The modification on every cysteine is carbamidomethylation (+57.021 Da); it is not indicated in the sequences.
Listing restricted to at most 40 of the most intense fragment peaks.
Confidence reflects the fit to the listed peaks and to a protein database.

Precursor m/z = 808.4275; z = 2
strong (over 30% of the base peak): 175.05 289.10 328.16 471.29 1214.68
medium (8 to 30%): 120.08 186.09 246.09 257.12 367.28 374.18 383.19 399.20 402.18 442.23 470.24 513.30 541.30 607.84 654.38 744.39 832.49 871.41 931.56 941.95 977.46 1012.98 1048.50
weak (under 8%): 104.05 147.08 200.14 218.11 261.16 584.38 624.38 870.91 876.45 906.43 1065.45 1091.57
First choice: (carb)-MNLPGEVTFLPLNK, 99%
Modifications: carbamylation on the N-terminus
Elemental formula: C73H118N18O21S
Mass error: -2.2 ppm
Bonds covered: 8 of 13
Taxon: Homo sapiens
Residues whose order the peaks leave open: P4-E6, T8-F9, P11-L12, N13-K14
Peak labels: 289.10 is b2, 1214.68 is y11, 471.29 is y4, 175.05 is b1, 402.18 is b3, 607.84 is y11++, 383.19 is int(PGEV), 374.18 is a3, 832.49 is y7, 931.56 is y8, 120.08 is Imm-F, 261.16 is y2, 104.05 is Imm-M, 584.38 is y5

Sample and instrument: Organism: Homo sapiens. Experimental condition: material: cells; strain: 143B.TK- and its rho0 derivative (mixed); method: SILAC labelling, Q Exactive; silac mix: rho0 cells versus parental 143B.TK- cells. Enzyme: trypsin. Fragmentation: HCD.